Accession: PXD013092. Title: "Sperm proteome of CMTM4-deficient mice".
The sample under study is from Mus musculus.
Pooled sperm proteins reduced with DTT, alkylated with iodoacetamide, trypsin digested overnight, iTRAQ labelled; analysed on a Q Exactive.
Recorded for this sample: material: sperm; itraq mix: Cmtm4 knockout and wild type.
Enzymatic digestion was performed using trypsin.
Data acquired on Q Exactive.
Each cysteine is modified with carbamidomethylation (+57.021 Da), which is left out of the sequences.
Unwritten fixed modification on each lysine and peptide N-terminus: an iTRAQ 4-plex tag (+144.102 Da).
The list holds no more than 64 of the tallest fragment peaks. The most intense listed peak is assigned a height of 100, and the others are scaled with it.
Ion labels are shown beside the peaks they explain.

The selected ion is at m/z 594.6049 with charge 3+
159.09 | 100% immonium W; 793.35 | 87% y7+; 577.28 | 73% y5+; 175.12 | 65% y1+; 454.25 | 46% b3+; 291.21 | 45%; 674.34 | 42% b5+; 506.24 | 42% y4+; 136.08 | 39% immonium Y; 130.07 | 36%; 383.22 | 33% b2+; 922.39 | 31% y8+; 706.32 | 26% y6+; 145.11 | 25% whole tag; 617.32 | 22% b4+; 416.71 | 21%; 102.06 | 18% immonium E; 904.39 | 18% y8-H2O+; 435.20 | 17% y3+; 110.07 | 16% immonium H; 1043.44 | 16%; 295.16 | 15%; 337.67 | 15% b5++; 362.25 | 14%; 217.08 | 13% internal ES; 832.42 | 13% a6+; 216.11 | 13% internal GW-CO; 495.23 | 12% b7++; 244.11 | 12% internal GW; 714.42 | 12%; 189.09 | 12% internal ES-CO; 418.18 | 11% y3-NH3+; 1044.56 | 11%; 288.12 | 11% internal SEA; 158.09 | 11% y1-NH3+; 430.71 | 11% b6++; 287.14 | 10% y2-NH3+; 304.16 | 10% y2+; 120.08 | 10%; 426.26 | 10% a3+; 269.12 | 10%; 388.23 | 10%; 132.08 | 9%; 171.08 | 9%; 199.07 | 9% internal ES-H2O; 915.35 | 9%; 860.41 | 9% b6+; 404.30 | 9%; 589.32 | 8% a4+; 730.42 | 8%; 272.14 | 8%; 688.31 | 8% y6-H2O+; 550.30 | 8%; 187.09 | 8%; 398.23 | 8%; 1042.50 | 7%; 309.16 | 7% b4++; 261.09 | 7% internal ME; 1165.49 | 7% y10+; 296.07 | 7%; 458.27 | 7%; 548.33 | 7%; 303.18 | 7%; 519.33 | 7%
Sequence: THAYGWESEAAMER [99%]
PTMs: only the fixed ones
Share of listed intensity explained: 75%
Bond coverage: 12 of 13
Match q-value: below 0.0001
From protein: Cysteine desulfurase (Nfs1, Q9Z1J3)
Protein positions: 94-107
Species: Mus musculus
Order taken from the database: T1-H2